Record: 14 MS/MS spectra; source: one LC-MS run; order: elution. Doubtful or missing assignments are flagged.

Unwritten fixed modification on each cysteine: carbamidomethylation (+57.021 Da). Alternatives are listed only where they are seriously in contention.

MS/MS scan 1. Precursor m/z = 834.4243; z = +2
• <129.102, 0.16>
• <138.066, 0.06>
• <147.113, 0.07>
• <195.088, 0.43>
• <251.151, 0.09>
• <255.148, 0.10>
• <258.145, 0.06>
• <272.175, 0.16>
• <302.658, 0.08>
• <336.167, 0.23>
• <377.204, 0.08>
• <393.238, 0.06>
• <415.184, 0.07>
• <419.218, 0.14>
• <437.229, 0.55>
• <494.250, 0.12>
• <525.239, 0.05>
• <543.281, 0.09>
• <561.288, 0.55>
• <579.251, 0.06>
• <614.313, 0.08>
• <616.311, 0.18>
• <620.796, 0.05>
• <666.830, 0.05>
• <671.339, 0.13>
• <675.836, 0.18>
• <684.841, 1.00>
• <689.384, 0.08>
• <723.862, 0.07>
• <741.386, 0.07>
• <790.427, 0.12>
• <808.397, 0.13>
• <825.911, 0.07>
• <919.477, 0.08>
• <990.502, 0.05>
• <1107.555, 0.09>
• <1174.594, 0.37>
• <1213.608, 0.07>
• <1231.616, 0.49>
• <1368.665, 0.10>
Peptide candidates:
- WLHGPSAETKPSTEK - 99%
Matched intensity: 84%
Taxon: Echinococcus multilocularis
Peak identities: y1-H2O (129.102) | y1 (147.113) | internal HG (195.088) | internal LH (251.151) | y2-H2O (258.145) | a2 (272.175) | y3 (377.204) | internal PSTE (415.184) | b3-H2O (419.218) | b3 (437.229) | b4 (494.250) | y5-H2O (543.281) | y5 (561.288) | internal PSAETK (614.313) | y12 2+ (616.311) | y13-H2O 2+ (675.836) | y13 2+ (684.841) | y6 (689.384) | y14 2+ (741.386) | y7 (790.427) | precursor-NH3 2+ (825.911) | y8 (919.477) | y9 (990.502) | b10 (1107.555) | y11 (1174.594) | y12-H2O (1213.608) | y12 (1231.616) | y13 (1368.665)

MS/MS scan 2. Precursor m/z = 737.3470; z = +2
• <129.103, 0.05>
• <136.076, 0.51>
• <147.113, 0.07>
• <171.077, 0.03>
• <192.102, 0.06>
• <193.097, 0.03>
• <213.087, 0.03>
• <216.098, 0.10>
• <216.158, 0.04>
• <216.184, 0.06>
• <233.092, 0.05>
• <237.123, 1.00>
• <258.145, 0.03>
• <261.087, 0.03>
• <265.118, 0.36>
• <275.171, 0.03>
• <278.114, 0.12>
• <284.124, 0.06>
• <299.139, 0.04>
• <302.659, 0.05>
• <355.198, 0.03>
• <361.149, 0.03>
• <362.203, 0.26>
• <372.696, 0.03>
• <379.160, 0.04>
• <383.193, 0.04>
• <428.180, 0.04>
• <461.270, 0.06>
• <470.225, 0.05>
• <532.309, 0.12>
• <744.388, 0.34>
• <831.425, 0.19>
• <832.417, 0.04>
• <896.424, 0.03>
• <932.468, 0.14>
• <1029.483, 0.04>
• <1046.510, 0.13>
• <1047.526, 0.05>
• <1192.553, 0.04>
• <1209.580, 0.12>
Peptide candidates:
- TYYNTSPDAVSQK - 99%
Matched intensity: 88%
Taxon: Echinococcus multilocularis
Peak identities: y1-H2O (129.103) | imm(Y) (136.076) | y1 (147.113) | internal PD (213.087) | internal NT (216.098) | a2 (237.123) | y2-NH3 (258.145) | b2 (265.118) | y2 (275.171) | internal YN (278.114) | internal PDA (284.124) | internal YNT-H2O (361.149) | y3 (362.203) | y7 2+ (372.696) | internal YNT (379.160) | internal PDAV (383.193) | b3 (428.180) | y4 (461.270) | internal PDAVS (470.225) | y5 (532.309) | y7 (744.388) | y8 (831.425) | y9 (932.468) | y10-NH3 (1029.483) | y10 (1046.510) | y11-NH3 (1192.553) | y11 (1209.580)

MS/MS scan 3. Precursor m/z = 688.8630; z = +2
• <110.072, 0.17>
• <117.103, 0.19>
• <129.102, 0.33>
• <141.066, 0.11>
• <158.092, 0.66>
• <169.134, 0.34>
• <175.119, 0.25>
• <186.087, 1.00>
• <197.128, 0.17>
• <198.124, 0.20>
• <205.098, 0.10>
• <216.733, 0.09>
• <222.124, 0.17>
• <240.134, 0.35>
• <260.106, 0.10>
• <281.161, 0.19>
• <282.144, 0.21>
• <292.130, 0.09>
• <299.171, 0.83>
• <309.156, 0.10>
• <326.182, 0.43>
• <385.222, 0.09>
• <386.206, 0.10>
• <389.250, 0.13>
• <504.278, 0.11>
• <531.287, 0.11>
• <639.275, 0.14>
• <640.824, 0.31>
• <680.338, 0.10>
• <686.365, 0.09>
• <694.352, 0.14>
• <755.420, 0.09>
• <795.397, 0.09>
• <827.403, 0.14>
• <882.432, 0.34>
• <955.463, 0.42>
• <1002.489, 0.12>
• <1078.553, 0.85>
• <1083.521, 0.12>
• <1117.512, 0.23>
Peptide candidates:
- NAIPVSTYQQQK - 99%
Matched intensity: 57%
Taxon: Echinococcus multilocularis
Peak identities: y1-H2O (129.102) | a2 (158.092) | internal PV-CO (169.134) | b2 (186.087) | internal PV (197.128) | b3-H2O (281.161) | b3-NH3 (282.144) | internal YQ (292.130) | b3 (299.171) | y3-H2O (385.222) | y3-NH3 (386.206) | y4 (531.287) | y5 (694.352) | y6 (795.397) | y7 (882.432) | y9 (1078.553)

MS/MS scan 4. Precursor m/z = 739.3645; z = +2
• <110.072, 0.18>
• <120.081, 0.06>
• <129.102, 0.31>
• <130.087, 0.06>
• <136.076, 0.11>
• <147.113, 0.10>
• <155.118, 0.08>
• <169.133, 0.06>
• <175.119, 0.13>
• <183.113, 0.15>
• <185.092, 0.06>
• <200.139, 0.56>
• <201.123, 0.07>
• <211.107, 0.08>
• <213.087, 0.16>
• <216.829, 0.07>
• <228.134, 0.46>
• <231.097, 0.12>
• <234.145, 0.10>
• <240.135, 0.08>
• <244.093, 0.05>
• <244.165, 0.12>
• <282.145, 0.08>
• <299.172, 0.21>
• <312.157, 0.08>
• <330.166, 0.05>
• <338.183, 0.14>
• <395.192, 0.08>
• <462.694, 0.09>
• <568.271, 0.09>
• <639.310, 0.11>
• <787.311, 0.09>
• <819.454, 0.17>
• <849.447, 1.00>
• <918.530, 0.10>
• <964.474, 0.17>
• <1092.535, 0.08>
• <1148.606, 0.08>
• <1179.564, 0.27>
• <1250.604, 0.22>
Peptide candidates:
- NLASQDPLATEYR - 90%
Matched intensity: 65%
Taxon: Echinococcus multilocularis
Peak identities: imm(Y) (136.076) | y1 (175.119) | internal DP-CO (185.092) | a2 (200.139) | b2-NH3 (211.107) | internal DP (213.087) | b2 (228.134) | internal TE (231.097) | internal QD (244.093) | b3-NH3 (282.145) | b3 (299.172) | y2 (338.183) | y4 (568.271) | y5 (639.310) | y7 (849.447) | y8 (964.474) | y9 (1092.535) | y10 (1179.564) | y11 (1250.604)

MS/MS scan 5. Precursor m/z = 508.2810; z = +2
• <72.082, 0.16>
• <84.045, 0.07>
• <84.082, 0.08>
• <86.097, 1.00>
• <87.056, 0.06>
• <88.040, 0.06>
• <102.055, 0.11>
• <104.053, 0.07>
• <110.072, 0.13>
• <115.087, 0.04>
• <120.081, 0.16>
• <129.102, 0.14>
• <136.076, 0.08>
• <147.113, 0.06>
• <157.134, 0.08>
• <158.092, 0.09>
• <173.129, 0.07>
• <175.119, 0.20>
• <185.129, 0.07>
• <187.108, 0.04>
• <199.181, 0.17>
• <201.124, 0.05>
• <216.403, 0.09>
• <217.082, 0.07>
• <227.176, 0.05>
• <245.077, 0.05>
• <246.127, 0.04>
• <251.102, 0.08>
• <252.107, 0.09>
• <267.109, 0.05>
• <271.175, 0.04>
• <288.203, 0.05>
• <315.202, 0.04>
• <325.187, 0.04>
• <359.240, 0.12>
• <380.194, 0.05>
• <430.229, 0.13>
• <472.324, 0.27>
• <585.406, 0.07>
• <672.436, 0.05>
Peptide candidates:
- REEELALR - 80%
- none of these - 20%
Peak identities: imm(E-H2O) (84.045) | imm(L/I) (86.097) | imm(E) (102.055) | internal LA-CO (157.134) | y1-NH3 (158.092) | y1 (175.119) | internal LA (185.129) | y2-NH3 (271.175) | y2 (288.203) | y3 (359.240) | y7 2+ (430.229) | y4 (472.324)

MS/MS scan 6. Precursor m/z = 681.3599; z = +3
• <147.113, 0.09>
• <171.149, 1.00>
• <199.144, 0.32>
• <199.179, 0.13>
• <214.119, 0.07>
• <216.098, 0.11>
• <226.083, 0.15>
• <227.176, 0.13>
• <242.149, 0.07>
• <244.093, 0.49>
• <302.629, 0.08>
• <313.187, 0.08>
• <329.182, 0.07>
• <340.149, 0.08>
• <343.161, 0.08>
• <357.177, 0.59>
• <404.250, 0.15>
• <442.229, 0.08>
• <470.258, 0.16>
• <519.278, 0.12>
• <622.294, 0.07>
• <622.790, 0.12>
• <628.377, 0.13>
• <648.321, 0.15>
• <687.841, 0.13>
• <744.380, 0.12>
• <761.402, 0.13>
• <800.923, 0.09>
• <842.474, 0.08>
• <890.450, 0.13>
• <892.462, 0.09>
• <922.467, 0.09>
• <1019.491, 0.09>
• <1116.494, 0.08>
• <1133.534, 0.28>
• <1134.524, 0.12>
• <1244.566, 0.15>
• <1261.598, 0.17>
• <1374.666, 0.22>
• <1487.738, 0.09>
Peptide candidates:
- VVNELLLQNEEIEDKEK - 99%
Matched intensity: 89%
Taxon: Echinococcus multilocularis
Peak identities: y1 (147.113) | a2 (171.149) | b2 (199.144) | internal LL-CO (199.179) | internal VN (214.119) | internal NE-CO (216.098) | internal NE-H2O (226.083) | internal LL (227.176) | internal LQ (242.149) | internal NE (244.093) | b3 (313.187) | internal VNE (343.161) | internal NEL (357.177) | y3 (404.250) | b4 (442.229) | internal NELL (470.258) | y4 (519.278) | y10-H2O 2+ (622.294) | y10-NH3 2+ (622.790) | y5 (648.321) | y11 2+ (687.841) | y12 2+ (744.380) | y6 (761.402) | y13 2+ (800.923) | y7 (890.450) | y15 2+ (922.467) | y8 (1019.491) | y9-NH3 (1116.494) | y9 (1133.534) | y10-NH3 (1244.566) | y10 (1261.598) | y11 (1374.666)

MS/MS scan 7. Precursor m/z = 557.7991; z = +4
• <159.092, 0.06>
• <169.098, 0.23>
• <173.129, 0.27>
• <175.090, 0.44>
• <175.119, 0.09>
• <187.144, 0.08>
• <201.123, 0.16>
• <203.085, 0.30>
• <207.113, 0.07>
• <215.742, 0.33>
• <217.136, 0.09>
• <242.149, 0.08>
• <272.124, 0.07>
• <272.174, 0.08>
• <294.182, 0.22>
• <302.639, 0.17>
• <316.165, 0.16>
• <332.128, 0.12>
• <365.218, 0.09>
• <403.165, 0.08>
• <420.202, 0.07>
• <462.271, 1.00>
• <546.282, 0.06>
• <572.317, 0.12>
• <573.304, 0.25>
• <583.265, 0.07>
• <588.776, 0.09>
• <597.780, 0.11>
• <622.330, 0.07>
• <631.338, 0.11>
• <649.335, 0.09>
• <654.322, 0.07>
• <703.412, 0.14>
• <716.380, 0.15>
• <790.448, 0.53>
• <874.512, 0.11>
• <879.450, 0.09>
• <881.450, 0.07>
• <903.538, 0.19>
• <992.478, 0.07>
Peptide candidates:
- MAEALHKGDASTIISLQPAFK - 90%
Matched intensity: 68%
Taxon: Echinococcus multilocularis
Peak identities: internal PA (169.098) | internal IS-CO (173.129) | a2 (175.090) | internal IS (201.123) | b2 (203.085) | internal LQ (242.149) | internal AEA (272.124) | y2 (294.182) | internal PAF (316.165) | b3 (332.128) | y3 (365.218) | b4 (403.165) | y4 (462.271) | y5-NH3 (573.304) | b12-H2O 2+ (597.780) | b13-H2O 2+ (654.322) | y6 (703.412) | y7 (790.448) | y8 (903.538)

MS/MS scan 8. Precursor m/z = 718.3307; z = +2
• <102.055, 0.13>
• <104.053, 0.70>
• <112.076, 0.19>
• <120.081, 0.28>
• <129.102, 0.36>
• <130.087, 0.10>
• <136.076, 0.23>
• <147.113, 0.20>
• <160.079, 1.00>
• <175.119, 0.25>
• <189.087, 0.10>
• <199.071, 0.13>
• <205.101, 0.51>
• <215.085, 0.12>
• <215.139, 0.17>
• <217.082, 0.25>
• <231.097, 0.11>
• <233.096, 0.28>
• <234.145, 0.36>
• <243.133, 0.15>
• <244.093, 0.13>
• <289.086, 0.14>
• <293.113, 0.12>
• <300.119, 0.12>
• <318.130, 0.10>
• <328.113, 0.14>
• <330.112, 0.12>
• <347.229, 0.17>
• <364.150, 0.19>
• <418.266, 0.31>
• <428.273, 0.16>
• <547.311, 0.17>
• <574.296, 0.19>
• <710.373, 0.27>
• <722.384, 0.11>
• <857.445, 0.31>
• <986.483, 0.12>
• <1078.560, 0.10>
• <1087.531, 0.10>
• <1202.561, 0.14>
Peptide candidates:
- MTDTEFYEALSK with an M+1 precursor - 90%
Matched intensity: 69%
Peak identities: imm(E) (102.055) | imm(M) (104.053) | imm(F) (120.081) | y1-H2O (129.102) | y1-NH3 (130.087) | imm(Y) (136.076) | y1 (147.113) | internal TD-CO (189.087) | internal TD-H2O (199.071) | a2 (205.101) | b2-H2O (215.085) | internal TD (217.082) | internal TE (231.097) | b2 (233.096) | y2 (234.145) | internal YE (293.113) | internal TDT-H2O (300.119) | internal TDT (318.130) | b3-H2O (330.112) | y3 (347.229) | internal YEA (364.150) | y4 (418.266) | y5 (547.311) | y6 (710.373) | y7 (857.445) | y8 (986.483) | y9 (1087.531) | y10 (1202.561)

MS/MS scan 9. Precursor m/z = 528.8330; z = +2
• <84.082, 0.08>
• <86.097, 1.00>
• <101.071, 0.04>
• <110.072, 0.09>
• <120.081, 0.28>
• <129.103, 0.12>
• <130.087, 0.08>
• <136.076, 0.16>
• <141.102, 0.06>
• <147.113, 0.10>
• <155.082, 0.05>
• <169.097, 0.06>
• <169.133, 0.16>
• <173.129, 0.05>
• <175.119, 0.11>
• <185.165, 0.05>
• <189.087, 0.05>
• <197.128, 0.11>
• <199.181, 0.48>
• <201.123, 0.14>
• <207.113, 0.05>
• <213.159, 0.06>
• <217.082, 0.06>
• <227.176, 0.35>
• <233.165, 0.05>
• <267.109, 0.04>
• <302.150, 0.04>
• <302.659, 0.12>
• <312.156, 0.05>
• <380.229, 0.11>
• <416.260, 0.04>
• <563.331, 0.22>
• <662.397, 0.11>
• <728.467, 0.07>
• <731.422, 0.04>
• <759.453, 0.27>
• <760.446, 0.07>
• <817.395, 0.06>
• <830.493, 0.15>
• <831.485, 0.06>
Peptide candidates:
- LLAPVFIQR - 99%
Matched intensity: 67%
Taxon: Echinococcus multilocularis
Peak identities: imm(L/I) (86.097) | imm(Q) (101.071) | imm(F) (120.081) | internal AP-CO (141.102) | internal AP (169.097) | internal PV-CO (169.133) | y1 (175.119) | internal PV (197.128) | a2 (199.181) | b2 (227.176) | y6 2+ (380.229) | y3 (416.260) | y4 (563.331) | y5 (662.397) | y6 (759.453) | y7 (830.493)

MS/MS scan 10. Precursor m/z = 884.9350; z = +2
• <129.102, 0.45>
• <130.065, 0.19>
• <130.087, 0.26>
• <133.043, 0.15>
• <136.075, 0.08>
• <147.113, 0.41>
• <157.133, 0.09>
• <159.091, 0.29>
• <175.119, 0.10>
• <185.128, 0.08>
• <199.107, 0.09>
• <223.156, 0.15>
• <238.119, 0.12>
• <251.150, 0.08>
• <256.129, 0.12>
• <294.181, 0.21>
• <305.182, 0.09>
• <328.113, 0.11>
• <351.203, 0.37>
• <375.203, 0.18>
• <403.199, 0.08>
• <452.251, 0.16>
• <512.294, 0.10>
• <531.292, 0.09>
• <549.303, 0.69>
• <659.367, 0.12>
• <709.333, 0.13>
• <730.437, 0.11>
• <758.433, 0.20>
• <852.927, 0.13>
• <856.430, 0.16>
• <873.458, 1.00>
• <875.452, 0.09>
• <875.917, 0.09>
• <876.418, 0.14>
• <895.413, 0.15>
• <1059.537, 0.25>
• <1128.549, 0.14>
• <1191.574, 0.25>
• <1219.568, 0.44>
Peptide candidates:
- RNIQFVDWCPTGFK with an M+1 precursor - 90%
Matched intensity: 84%
Peak identities: y1-H2O (129.102) | y1-NH3 (130.087) | imm(C(cam)) (133.043) | y1 (147.113) | imm(W) (159.091) | internal PT (199.107) | internal PTG-H2O (238.119) | internal PTG (256.129) | y2 (294.181) | y3 (351.203) | internal QFV (375.203) | internal PTGF (403.199) | y4 (452.251) | b4 (512.294) | y5-H2O (531.292) | y5 (549.303) | b5 (659.367) | y6 (709.333) | a6 (730.437) | b6 (758.433) | b7-NH3 (856.430) | b7 (873.458) | precursor-NH3 2+ (875.917) | precursor-NH3 2+ M+1 (876.418) | y7 (895.413) | b8 (1059.537) | a9 (1191.574) | b9 (1219.568)

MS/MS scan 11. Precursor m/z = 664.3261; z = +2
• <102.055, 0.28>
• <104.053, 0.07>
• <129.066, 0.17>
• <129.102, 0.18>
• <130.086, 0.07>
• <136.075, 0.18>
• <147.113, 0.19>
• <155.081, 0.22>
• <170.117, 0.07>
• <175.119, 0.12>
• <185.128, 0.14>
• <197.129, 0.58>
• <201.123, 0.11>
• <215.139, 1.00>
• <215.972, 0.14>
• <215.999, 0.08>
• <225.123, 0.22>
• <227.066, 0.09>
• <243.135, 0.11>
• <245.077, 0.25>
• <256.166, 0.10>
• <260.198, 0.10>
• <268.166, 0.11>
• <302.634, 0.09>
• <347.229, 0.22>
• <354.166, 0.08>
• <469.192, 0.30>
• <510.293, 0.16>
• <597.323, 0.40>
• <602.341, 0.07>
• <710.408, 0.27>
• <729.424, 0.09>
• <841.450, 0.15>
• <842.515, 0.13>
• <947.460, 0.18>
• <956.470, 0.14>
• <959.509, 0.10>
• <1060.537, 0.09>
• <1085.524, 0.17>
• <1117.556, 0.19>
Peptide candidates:
- EIEDMLSYSLK - 99%
Matched intensity: 64%
Taxon: Echinococcus multilocularis
Peak identities: a1 (102.055) | imm(M) (104.053) | y1-H2O (129.102) | y1-NH3 (130.086) | imm(Y) (136.075) | y1 (147.113) | internal LS (201.123) | a2 (215.139) | b2-H2O (225.123) | internal ED-H2O (227.066) | b2 (243.135) | internal ED (245.077) | y2 (260.198) | y3 (347.229) | b3-H2O (354.166) | b4-H2O (469.192) | y4 (510.293) | y5 (597.323) | y6 (710.408) | y7 (841.450) | y8 (956.470) | y9 (1085.524)
Another precursor seems to contribute: IPGLTEDQLWR (2+, m/z 664.35): y1 (175.119) | b3 (268.166) | y4 (602.341) | y7 (947.460) | y8 (1060.537)

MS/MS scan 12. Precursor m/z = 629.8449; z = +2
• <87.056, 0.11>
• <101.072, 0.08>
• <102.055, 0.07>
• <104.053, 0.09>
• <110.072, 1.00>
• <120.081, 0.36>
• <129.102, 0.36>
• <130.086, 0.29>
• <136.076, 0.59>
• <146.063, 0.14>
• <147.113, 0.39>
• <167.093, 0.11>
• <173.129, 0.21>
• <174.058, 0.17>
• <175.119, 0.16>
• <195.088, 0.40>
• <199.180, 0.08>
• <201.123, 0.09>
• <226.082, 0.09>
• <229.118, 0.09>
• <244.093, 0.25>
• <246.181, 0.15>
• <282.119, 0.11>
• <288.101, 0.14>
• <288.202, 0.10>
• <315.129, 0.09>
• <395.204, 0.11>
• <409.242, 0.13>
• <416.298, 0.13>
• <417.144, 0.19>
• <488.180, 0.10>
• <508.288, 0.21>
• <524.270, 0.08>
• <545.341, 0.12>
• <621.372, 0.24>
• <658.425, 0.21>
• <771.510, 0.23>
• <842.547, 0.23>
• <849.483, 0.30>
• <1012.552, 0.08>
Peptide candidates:
- (ac)-MNEALLELRK - 99%
Matched intensity: 38%
Taxon: Echinococcus multilocularis
Peak identities: imm(N) (87.056) | imm(E) (102.055) | imm(M) (104.053) | y1-H2O (129.102) | y1-NH3 (130.086) | a1 (146.063) | y1 (147.113) | b1 (174.058) | b2 (288.101) | internal NEA (315.129) | y3 (416.298) | b3 (417.144) | b4 (488.180) | y4 (545.341) | y5 (658.425) | y6 (771.510) | y7 (842.547)
Another precursor seems to contribute: HGSLLLLDYVK (2+, m/z 629.37): b2 (195.088) | y2 (246.181) | b3 (282.119) | b4 (395.204) | y3 (409.242) | b5 (508.288) | y4 (524.270) | b6 (621.372) | b8 (849.483) | b9 (1012.552)

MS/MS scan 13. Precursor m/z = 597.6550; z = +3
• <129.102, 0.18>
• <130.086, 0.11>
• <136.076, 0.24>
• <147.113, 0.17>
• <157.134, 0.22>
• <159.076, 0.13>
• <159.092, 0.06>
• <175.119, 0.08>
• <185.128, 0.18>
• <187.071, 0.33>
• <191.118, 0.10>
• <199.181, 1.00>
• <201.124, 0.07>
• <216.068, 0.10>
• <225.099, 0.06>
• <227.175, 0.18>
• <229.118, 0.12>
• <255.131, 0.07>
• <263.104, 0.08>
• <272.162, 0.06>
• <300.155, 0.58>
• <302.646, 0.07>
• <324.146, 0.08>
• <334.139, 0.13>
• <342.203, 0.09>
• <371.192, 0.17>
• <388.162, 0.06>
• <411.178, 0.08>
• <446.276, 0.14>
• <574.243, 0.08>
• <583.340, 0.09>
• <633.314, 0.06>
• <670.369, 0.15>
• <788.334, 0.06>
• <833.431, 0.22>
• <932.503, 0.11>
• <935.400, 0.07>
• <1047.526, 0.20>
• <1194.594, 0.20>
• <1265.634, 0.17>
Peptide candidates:
- LIDALAFDVYSHWIK - 99%
Matched intensity: 91%
Taxon: Echinococcus multilocularis
Peak identities: y1-H2O (129.102) | y1-NH3 (130.086) | imm(Y) (136.076) | y1 (147.113) | internal AL-CO (157.134) | internal DA-CO (159.076) | imm(W) (159.092) | internal AL (185.128) | internal DA (187.071) | a2 (199.181) | internal ID-CO (201.124) | internal SH (225.099) | b2 (227.175) | internal ID (229.118) | internal FD (263.104) | internal IDA (300.155) | internal HW (324.146) | internal AFD (334.139) | b3 (342.203) | internal DALA (371.192) | internal YSH (388.162) | internal SHW (411.178) | y3 (446.276) | internal YSHW (574.243) | y4 (583.340) | y10 2+ (633.314) | y5 (670.369) | y6 (833.431) | y7 (932.503) | y8 (1047.526) | y9 (1194.594) | y10 (1265.634)

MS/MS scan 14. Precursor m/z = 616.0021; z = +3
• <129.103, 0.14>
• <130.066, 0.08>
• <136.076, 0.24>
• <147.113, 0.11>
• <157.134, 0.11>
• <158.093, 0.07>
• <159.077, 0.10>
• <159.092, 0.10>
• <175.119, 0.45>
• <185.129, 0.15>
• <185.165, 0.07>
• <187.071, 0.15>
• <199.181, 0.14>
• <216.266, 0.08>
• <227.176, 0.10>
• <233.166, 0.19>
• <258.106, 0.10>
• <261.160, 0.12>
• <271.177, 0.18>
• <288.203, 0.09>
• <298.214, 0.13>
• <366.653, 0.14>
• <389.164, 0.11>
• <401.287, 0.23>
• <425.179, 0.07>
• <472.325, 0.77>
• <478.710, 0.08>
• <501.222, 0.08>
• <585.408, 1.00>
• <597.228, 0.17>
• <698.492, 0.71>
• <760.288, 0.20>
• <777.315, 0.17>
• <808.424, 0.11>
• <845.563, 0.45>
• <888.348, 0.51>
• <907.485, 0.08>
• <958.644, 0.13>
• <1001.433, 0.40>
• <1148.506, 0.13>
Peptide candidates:
- ADTHGDYQLFLLAILR - 99%
Matched intensity: 84%
Taxon: Echinococcus multilocularis
Peak identities: imm(Y) (136.076) | internal LA-CO (157.134) | y1-NH3 (158.093) | a2 (159.077) | y1 (175.119) | internal LA (185.129) | b2 (187.071) | internal LL-CO (199.181) | internal LL (227.176) | internal LF-CO (233.166) | internal LF (261.160) | y2-NH3 (271.177) | y2 (288.203) | internal LLA (298.214) | y3 (401.287) | b4 (425.179) | y4 (472.325) | b9 2+ (501.222) | y5 (585.408) | b6 (597.228) | y6 (698.492) | b7 (760.288) | y7 (845.563) | b8 (888.348) | y8 (958.644) | b9 (1001.433) | b10 (1148.506)

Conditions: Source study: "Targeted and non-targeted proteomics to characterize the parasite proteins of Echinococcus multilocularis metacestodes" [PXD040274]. Sample: Echinococcus multilocularis. Conditions of this sample: material: metacestode vesicle tissue; method: nanoLC C18, Q Exactive, data-dependent label-free. Enzymatic digestion was performed using trypsin. Fragmentation was done with HCD.